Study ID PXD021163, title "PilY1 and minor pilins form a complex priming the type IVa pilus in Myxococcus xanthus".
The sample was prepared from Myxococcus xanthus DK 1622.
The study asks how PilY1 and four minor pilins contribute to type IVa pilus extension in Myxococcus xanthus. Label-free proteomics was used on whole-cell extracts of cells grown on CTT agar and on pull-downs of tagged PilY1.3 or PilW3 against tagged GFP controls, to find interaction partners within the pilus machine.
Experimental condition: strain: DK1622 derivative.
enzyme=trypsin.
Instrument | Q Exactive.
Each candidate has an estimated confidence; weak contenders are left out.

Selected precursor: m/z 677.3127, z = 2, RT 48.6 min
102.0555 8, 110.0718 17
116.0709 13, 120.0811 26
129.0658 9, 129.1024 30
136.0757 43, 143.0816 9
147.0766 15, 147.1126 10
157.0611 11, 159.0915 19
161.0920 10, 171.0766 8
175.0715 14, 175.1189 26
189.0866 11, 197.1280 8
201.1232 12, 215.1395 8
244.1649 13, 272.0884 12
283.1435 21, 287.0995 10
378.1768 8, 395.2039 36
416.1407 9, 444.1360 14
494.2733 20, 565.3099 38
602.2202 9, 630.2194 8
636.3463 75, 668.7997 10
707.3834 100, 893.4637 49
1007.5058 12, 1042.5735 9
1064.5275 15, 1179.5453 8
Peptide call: SSDGNWAAAVGYR
P(correct): 99%
Formula: C58H84N18O20
Precursor error: -0.1 ppm
Intensity explained: 71%
Bond coverage: 10 of 12
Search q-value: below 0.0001
Source protein: Conserved domain protein (MXAN_5024, Q1D2E4)
Taxon: Myxococcus xanthus
Measured neutral mass: 1352.611 Da
Order not fixed by the main ion series: G11-Y12
Fragment ions: 707.3834 y7, 636.3463 y6, 893.4637 y8, 136.0757 immonium Y, 565.3099 y5, 395.2039 y3, 175.1189 y1, 494.2733 y4, 159.0915 immonium W, 1064.5275 y10, 147.0766 a2, 444.1360 b5-NH3, 175.0715 b2, 272.0884 b3-H2O, 1007.5058 y9, 157.0611 b2-H2O, 668.7997 parent-NH3^2, 287.0995 int DGN, 143.0816 int AA, 1179.5453 y11, 378.1768 y3-NH3, 630.2194 b6-NH3